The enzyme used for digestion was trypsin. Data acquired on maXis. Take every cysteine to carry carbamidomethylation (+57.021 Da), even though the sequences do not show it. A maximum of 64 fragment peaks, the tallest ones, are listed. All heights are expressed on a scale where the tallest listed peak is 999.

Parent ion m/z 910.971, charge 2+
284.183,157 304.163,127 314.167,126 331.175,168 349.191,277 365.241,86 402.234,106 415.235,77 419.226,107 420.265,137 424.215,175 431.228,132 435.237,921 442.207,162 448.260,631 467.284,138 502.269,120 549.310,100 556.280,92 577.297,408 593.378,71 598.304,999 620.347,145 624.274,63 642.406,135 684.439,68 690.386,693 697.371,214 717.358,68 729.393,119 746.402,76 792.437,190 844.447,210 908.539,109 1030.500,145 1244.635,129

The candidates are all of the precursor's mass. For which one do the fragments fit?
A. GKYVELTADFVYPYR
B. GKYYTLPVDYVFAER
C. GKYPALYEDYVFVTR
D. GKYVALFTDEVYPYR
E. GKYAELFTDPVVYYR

Answer A: GKYVELTADFVYPYR. b and y ions matched in the spectrum: 10 for A, 2 for B, 1 for C, 5 for D and 1 for E.

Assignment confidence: very high
Annotation: 331.175 (b(3)-H2O) | 349.191 (b(3)) | 420.265 (a(4)) | 431.228 (b(4)-NH3) | 435.237 (y(3)) | 448.260 (b(4)) | 549.310 (a(5)) | 577.297 (b(5)) | 598.304 (y(4)) | 690.386 (b(6)) | 697.371 (y(5)) | 844.447 (y(6)) | 1030.500 (y(8)) | 1244.635 (y(10))